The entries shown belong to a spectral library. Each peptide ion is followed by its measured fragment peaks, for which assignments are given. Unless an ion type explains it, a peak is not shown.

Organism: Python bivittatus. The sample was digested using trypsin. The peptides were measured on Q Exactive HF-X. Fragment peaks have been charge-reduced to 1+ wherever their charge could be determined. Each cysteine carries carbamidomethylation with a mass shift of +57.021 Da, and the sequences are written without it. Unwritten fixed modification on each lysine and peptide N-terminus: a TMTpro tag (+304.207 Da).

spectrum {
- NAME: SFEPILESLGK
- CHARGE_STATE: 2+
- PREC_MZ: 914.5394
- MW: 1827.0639
1. 120.081 = 69 F immonium
2. 305.214 = 171 whole tag
3. 392.246 = 190 b1
4. 451.320 = 271 y1
5. 508.342 = 271 y2
6. 511.320 = 42 a2
7. 539.315 = 118 b2
8. 621.426 = 117 y3
9. 640.364 = 109 a3
10. 668.358 = 527 b3
11. 708.458 = 213 y4
12. 765.409 = 62 b4
13. 837.500 = 129 y5
14. 850.500 = 75 a5
15. 878.494 = 209 b5
16. 950.584 = 173 y6
17. 991.578 = 127 b6
18. 1120.622 = 190 b7
19. 1160.721 = 351 y8
20. 1207.653 = 81 b8
21. 1302.729 = 69 b9-H2O
22. 1320.739 = 59 b9
23. 1377.759 = 39 b10
24. 1436.833 = 58 y10
25. 1828.072 = 999 parent
}
Conf.: firm, 99%

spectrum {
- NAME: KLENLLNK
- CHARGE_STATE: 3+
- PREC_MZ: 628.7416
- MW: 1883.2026
1. 305.214 = 542 whole tag
2. 451.320 = 751 y1
3. 565.363 = 800 y2
4. 678.448 = 535 y3
5. 737.516 = 381 b1
6. 791.532 = 159 y4
7. 850.601 = 185 b2
8. 905.576 = 261 y5
9. 979.644 = 420 b3
10. 1093.686 = 999 b4
11. 1147.703 = 217 y7
12. 1178.775 = 444 a5
13. 1206.771 = 678 b5
14. 1319.856 = 417 b6
15. 1433.894 = 295 b7
}
Conf.: firm, 99%

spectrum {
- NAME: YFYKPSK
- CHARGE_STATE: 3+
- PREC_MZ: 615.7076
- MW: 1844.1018
1. 120.081 = 168 F immonium
2. 136.076 = 189 Y immonium
3. 305.214 = 753 whole tag
4. 440.284 = 151 a1
5. 451.320 = 736 y1
6. 468.278 = 353 b1
7. 635.405 = 999 y3
8. 778.411 = 185 b3
9. 1210.711 = 116 b4
}
Conf.: good, 95%

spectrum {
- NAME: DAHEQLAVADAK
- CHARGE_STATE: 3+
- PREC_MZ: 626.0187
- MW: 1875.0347
1. 110.072 = 128 H immonium
2. 209.103 = 21 internal AH
3. 240.098 = 20 internal EQ-H2O
4. 242.150 = 16 internal QL
5. 258.108 = 20 internal EQ
6. 305.214 = 35 whole tag
7. 313.187 = 21 internal QLA
8. 420.241 = 140 b1
9. 451.320 = 133 y1
10. 466.204 = 25 internal AHEQ
11. 490.759 = 19 b6-H2O(2+)
12. 491.278 = 142 b2
13. 522.357 = 226 y2
14. 600.342 = 122 a3
15. 628.337 = 336 b3
16. 637.384 = 173 y3
17. 708.421 = 270 y4
18. 729.384 = 89 a4
19. 757.379 = 512 b4
20. 807.489 = 139 y5
21. 857.443 = 158 a5
22. 867.427 = 44 b5-H2O
23. 878.527 = 102 y6
24. 885.438 = 999 b5
25. 970.527 = 144 a6
26. 981.498 = 22 b6-NH3
27. 991.611 = 28 y7
28. 998.522 = 433 b6
29. 1052.531 = 29 b7-NH3
30. 1069.559 = 286 b7
31. 1168.627 = 30 b8
}
Conf.: firm, 99%

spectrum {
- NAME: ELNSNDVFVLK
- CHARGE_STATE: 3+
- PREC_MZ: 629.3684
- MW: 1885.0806
1. 120.081 = 397 F immonium
2. 202.082 = 53 internal NS
3. 219.149 = 136 internal VF-CO
4. 230.077 = 47 internal ND
5. 247.144 = 62 internal VF
6. 305.214 = 63 whole tag
7. 317.109 = 101 internal SND
8. 431.152 = 32 internal NSND
9. 434.257 = 241 b1
10. 451.320 = 637 y1
11. 529.331 = 44 b2-H2O
12. 547.341 = 238 b2
13. 564.404 = 679 y2
14. 661.384 = 353 b3
15. 663.472 = 229 y3
16. 730.404 = 29 b4-H2O
17. 748.416 = 159 b4
18. 810.541 = 219 y4
19. 845.430 = 33 b5-NH3
20. 862.458 = 45 b5
21. 960.459 = 202 b6-NH3
22. 977.485 = 999 b6
23. 1059.529 = 35 b7-NH3
24. 1076.554 = 232 b7
25. 1223.622 = 57 b8
}
Conf.: firm, 99%

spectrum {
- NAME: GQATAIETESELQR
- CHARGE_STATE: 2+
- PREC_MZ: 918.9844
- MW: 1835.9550
1. 175.119 = 87 y1
2. 286.151 = 18 y2-NH3
3. 305.214 = 24 whole tag
4. 362.236 = 39 b1
5. 416.261 = 43 y3
6. 490.295 = 50 b2
7. 561.332 = 39 b3
8. 632.336 = 67 y5
9. 662.380 = 41 b4
10. 733.417 = 61 b5
11. 846.501 = 71 b6
12. 862.426 = 61 y7
13. 975.543 = 51 b7
14. 991.469 = 41 y8
15. 1104.553 = 36 y9
16. 1175.590 = 53 y10
17. 1205.634 = 20 b9
18. 1276.639 = 55 y11
19. 1347.675 = 50 y12
20. 1421.710 = 19 b11
21. 1475.736 = 25 y13
22. 1836.967 = 999 parent
}
Conf.: firm, 99%